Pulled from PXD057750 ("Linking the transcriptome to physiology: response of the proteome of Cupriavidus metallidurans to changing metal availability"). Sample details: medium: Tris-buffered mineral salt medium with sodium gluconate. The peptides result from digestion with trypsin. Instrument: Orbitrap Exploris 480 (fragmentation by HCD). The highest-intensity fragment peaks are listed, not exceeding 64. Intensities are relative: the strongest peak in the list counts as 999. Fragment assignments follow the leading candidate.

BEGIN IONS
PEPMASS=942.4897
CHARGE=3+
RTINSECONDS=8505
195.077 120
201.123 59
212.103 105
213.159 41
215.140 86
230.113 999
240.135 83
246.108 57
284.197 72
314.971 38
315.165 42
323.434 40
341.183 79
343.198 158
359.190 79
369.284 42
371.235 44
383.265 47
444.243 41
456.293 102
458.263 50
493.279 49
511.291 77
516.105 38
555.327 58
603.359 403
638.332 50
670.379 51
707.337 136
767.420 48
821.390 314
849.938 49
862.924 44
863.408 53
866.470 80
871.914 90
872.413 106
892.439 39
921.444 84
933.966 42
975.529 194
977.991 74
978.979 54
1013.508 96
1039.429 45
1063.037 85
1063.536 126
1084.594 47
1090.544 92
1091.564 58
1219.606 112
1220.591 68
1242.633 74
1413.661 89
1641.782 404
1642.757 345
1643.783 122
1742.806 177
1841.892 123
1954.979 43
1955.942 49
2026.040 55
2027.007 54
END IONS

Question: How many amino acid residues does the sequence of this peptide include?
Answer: Residues: 26.

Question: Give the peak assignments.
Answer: internal-SI 201.123, b2-H2O 212.103, internal-IV 213.159, internal-IT 215.140, b2 230.113, internal-TGS 246.108, internal-IVA 284.197, b3 343.198, internal-ITGS 359.190, internal-VAIV 383.265, b4 444.243, y4 456.293, y5 603.359, y12^2+ 707.337, y14^2+ 821.390, y15-NH3^2+ 863.408, y15^2+ 871.914, y15^2+ iso1 872.413, y16^2+ 921.444, y9 975.529, y17^2+ 977.991, y18^2+ 1013.508, y19^2+ 1063.037, y19^2+ iso1 1063.536, y10 1090.544, y11 1219.606, y12 1413.661, y14 1641.782, y15 1742.806, y16 1841.892, y17 1954.979, y18 2026.040

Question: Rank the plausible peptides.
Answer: TQITGSIVAIVTPMH[Carbamidomethyl]EDGSLDFPALR
Confidence: high

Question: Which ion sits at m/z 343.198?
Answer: The peak at m/z 343.198 belongs to b3, i.e. the first 3 residues (TQI), charge 1+.

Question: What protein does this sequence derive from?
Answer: 4-hydroxy-tetrahydrodipicolinate synthase (dapA, Q1LPH2), residues 2 to 27.

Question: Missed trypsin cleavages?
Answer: None present.